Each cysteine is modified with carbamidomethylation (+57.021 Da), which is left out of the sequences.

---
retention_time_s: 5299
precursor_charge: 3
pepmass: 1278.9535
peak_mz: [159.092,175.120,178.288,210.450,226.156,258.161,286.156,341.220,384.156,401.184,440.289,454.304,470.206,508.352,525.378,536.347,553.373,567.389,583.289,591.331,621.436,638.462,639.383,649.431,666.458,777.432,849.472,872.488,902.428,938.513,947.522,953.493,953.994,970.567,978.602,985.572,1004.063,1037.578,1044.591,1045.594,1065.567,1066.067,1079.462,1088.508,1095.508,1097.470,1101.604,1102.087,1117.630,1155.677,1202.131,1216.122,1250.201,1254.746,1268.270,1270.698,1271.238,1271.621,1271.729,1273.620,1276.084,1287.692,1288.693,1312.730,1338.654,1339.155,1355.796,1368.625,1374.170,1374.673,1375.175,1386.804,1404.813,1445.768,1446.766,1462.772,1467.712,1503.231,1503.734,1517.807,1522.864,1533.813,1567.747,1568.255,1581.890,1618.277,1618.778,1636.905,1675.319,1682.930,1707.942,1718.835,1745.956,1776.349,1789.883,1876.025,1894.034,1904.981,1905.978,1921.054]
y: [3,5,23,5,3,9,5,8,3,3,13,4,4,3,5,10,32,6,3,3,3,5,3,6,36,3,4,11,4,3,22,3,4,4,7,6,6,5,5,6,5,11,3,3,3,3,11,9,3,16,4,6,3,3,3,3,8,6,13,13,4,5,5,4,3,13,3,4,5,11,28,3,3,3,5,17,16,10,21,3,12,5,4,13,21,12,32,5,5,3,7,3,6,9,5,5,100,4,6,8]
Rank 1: WVDSITEAWAMDNDAPKPYQAGTWGPVASVAMITR (high)
Modifications: none | Chemical formula: C172H256N44O52S2 | Error: +5.3 ppm | Intensity explained: 19% | Cleavages seen: 14 of 34 | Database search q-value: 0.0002 | Source protein: Glucose-6-phosphate 1-dehydrogenase (zwf, Q8XCJ6) | Position in protein: 448-482 | Species: Escherichia coli | Neutral mass: 3833.839 Da
Fragment matches: 1375.175 (y26^2+ iso2); 1066.067 (y20^2+ iso1); 1101.604 (y11); 1374.673 (y26^2+ iso1); 258.161 (a2); 1905.978 (y18 iso1); 1045.594 (y10 iso1); 1288.693 (y12 iso1); 175.120 (y1); 286.156 (b2); 1044.591 (y10); 1374.170 (y26^2+); 1287.692 (y12); 1446.766 (y14 iso1); 1065.567 (y20^2+); 1904.981 (y18); 470.206 (b4-18); 902.428 (b8); 777.432 (y7); 159.092 (imm(W)); 1445.768 (y14); 1088.508 (b9); 401.184 (b3); 583.289 (b5-18); 1338.654 (y25^2+); 591.331 (y5)

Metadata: The sample under study is from Escherichia coli. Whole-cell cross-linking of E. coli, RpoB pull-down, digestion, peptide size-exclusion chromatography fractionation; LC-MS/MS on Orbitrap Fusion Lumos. Recorded for this sample: fraction: peptide SEC fraction 7. Protein digestion was performed with trypsin. Acquired on Orbitrap Fusion Lumos with HCD.